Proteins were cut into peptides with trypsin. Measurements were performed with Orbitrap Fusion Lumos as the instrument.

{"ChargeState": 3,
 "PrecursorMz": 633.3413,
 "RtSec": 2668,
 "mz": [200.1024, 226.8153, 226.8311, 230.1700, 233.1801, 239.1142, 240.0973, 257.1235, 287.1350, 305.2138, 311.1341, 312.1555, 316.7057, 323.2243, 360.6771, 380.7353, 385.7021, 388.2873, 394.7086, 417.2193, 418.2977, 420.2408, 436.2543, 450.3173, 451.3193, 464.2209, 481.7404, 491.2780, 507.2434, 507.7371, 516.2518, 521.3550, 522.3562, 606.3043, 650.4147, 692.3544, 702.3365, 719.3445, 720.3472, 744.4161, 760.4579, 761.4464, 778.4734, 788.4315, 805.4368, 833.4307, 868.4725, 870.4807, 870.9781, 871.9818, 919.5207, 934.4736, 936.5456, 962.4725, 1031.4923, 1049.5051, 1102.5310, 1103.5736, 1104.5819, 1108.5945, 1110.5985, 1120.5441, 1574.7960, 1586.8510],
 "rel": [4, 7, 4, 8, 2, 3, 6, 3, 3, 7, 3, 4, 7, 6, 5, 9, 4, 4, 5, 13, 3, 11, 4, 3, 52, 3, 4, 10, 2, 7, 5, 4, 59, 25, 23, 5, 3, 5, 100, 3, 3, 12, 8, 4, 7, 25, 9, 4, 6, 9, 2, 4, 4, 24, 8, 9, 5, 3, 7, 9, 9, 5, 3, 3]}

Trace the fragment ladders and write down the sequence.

Charge 3+ and m/z 633.3413 put the neutral mass of the precursor at 1897.002 Da.

The y series is read from the C-terminus and starts from water plus a proton (19.018):
y1 451.3193: +432.3015 = K(+304.21)
y2 522.3562: +71.0369 = A
y3 650.4147: +128.0585 = Q
y4 778.4734: +128.0587 = Q
y6 936.5456: +158.0722 = perhaps A + S, or G + T (order unknown)
Spacing between the final y ion and MH+: 961.46 = a stretch of undetermined residues

b series read N-terminus first; origin at a proton (1.007):
b1 420.2408: +419.2335 = D with the terminal +304.21
b2 491.2780: +71.0372 = A
b3 606.3043: +115.0263 = D
b4 720.3472: +114.0429 = N
b5 833.4307: +113.0835 = L/I
b6 962.4725: +129.0418 = E
b7 1049.5051: +87.0326 = S
b8 1120.5441: +71.0390 = A

Peptide matched to the spectrum: [TMTpro]-DADNLESAQQAK[TMTpro], computed mass 1897.004 Da. Caveat: nothing in these steps tells L from I.

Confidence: 99%
Explained peaks:
ion	m/z
internal-AQ	200.1024
internal-QQ	257.1235
internal-SAQ	287.1350
intact tag	305.2138
b1	420.2408
y1	451.3193
b2	491.2780
y2	522.3562
b3	606.3043
y3	650.4147
a4	692.3544
b4-H2O	702.3365
b4	720.3472
y4-H2O	760.4579
y4-NH3	761.4464
y4	778.4734
a5	805.4368
b5	833.4307
y6-NH3	919.5207
a6	934.4736
y6	936.5456
b6	962.4725
b7-H2O	1031.4923
b7	1049.5051
b8-H2O	1102.5310
b8	1120.5441